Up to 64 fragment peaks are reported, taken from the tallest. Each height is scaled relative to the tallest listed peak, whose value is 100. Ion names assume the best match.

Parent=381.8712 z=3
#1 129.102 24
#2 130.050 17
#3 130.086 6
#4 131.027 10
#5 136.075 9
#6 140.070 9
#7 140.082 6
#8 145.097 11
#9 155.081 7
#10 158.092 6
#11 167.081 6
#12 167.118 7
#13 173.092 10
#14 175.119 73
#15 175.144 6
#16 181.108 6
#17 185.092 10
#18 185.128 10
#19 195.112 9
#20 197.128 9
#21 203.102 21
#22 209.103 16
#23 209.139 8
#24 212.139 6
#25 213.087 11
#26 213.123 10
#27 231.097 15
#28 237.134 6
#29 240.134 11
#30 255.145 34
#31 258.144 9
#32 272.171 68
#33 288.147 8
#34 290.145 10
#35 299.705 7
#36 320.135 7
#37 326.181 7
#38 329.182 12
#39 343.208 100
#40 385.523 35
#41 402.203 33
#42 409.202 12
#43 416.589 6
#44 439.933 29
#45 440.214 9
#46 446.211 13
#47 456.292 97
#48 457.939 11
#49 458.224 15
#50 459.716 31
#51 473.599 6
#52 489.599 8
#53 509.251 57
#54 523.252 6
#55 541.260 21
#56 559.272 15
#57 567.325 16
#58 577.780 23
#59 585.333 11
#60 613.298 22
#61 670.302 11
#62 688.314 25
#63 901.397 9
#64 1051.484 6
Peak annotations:
175.119 y1
272.171 y2
343.208 y3
456.292 y4
585.333 y5
258.144 b2
329.182 b3
458.224 b4
559.272 b5
688.314 b6
158.092 y1-NH3
255.145 y2-NH3
326.181 y3-NH3
567.325 y5-H2O
240.134 b2-H2O
440.214 b4-H2O
541.260 b5-H2O
670.302 b6-H2O
185.128 int IA
203.102 int ET-CO
213.087 int ET-H2O
231.097 int ET
ID: KEAETEIAPR
Confidence: 0.99
Competing matches: none in contention
Modifications: none; Formula: C48H82N14O18; Matched intensity: 52%; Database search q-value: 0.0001; Protein match: Uncharacterized protein (AXG93_2018s1220, A0A176WFA4); Location: 160-169; Protein's organism: Marchantia polymorpha; Order taken from the database: K1-E2

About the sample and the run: The sample is from Marchantia polymorpha. The digesting enzyme was trypsin. Mass spectrometer: Orbitrap Exploris 480. Fragmentation method: HCD.